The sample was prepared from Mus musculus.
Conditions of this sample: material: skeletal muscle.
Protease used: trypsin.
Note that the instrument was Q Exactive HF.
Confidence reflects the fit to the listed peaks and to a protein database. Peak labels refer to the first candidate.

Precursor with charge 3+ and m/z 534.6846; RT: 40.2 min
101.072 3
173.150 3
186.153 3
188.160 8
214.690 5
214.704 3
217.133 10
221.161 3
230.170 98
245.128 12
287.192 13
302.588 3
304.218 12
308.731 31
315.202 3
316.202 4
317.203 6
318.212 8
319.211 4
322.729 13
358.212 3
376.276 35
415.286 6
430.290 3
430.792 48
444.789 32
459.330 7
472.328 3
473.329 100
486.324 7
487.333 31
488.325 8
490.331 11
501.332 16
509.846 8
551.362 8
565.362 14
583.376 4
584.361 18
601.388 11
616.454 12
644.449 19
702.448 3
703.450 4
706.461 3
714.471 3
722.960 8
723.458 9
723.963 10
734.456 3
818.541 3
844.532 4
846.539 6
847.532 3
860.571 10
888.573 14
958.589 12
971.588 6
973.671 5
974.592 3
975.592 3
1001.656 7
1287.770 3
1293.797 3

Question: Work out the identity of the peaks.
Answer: 376.276 -> y1, 473.329 -> y2, 601.388 -> y3, 714.471 -> y4, 958.589 -> y6, 287.192 -> b1, 644.449 -> b2, 322.729 -> b2^2, 888.573 -> b4, 444.789 -> b4^2, 1001.656 -> b5, 501.332 -> b5^2, 565.362 -> b6^2, 583.376 -> y3-H2O, 584.361 -> y3-NH3, 616.454 -> a2, 217.133 -> int PF-CO, 245.128 -> int PF, 358.212 -> int PFI, 101.072 -> imm Q, 230.170 -> tag ion

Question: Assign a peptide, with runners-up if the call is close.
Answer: [TMT6plex]-GK[TMT6plex]PFIQPK[TMT6plex]
Probability: 99%

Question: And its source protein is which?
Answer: Tropomodulin-4 (Tmod4, Q9JLH8), residues 94 to 101.

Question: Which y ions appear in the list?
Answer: y1, y2, y3, y4 and y6.

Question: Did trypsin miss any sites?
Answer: No missed cleavages.

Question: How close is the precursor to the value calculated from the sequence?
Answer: The error is +2.9 ppm relative to the theoretical m/z of 534.6831.